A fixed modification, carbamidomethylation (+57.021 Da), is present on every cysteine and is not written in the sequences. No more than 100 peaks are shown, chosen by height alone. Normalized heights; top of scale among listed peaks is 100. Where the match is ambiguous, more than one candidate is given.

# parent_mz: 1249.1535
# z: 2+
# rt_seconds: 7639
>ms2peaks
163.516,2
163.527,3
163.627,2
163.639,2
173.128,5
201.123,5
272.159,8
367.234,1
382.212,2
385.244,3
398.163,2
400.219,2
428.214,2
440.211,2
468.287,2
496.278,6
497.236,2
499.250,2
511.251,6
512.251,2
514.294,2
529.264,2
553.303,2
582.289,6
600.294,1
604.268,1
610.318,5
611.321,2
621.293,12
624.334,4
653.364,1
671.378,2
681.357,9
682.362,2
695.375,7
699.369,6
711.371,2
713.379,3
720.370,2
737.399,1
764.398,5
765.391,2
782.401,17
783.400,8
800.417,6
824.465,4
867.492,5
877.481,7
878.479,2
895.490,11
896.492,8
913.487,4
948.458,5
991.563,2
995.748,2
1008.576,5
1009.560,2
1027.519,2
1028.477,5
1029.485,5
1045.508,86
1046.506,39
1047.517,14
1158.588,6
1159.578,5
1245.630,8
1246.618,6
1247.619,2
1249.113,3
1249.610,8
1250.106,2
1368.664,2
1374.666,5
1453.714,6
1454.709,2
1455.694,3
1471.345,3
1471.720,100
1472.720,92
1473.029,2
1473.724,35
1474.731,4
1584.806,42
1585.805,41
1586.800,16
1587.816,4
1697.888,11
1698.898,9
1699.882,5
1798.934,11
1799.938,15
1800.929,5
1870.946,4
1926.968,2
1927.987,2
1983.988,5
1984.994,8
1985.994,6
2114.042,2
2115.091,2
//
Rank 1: TVALEGGATILPESLPPMVNTSSGR
Match probability: 0.99
PTMs: none
Formula: C107H181N29O37S
Error: +1.2 ppm
Backbone bonds with an ion: 16 of 24
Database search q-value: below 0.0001
Protein match: Fis family transcriptional regulator (B9G79_11275, A0A1Z3N9I7)
Location: 370-394
Taxon: Bdellovibrio bacteriovorus
Observed mass: 2496.292 Da
Stretches of unproven order: T1-V2, G7-A8, P17-M18, N20-R25
Assigned peaks: 173.13 = a2 | 201.12 = b2 | 272.16 = b3 | 367.23 = b4-H2O | 385.24 = b4 | 496.28 = b5-H2O | 514.29 = b5 | 553.30 = b6-H2O | 604.27 = y6-NH3 | 610.32 = b7-H2O | 611.32 = b7-H2O M+1 | 621.29 = y6 | 681.36 = b8-H2O | 682.36 = b8-H2O M+1 | 699.37 = b8 | 720.37 = y7 | 782.40 = b9-H2O | 783.40 = b9-H2O M+1 | 800.42 = b9 | 895.49 = b10-H2O | 896.49 = b10-H2O M+1 | 913.49 = b10 | 948.46 = y9 | 1008.58 = b11-H2O | 1027.52 = y10-H2O | 1028.48 = y10-NH3 | 1029.49 = y10-NH3 M+1 | 1045.51 = y10 | 1046.51 = y10 M+1 | 1047.52 = y10 M+2 | 1158.59 = y11 | 1245.63 = y12 | 1374.67 = y13 | 1453.71 = y14-H2O | 1454.71 = y14-H2O M+1 | 1471.72 = y14 | 1472.72 = y14 M+1 | 1473.72 = y14 M+2 | 1474.73 = y14 M+3 | 1584.81 = y15 | 1585.81 = y15 M+1 | 1586.80 = y15 M+2 | 1587.82 = y15 M+3 | 1697.89 = y16 | 1698.90 = y16 M+1 | 1798.93 = y17 | 1799.94 = y17 M+1 | 1800.93 = y17 M+2 | 1926.97 = y19 | 1927.99 = y19 M+1 | 1983.99 = y20 | 1984.99 = y20 M+1 | 1985.99 = y20 M+2

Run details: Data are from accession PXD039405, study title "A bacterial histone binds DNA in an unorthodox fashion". The sample: organism: Bdellovibrio bacteriovorus; material: cells; extract: whole cell extract; method: Q Exactive, HCD, 120 min gradient. Proteins were proteolysed with trypsin. Fragmentation used: HCD.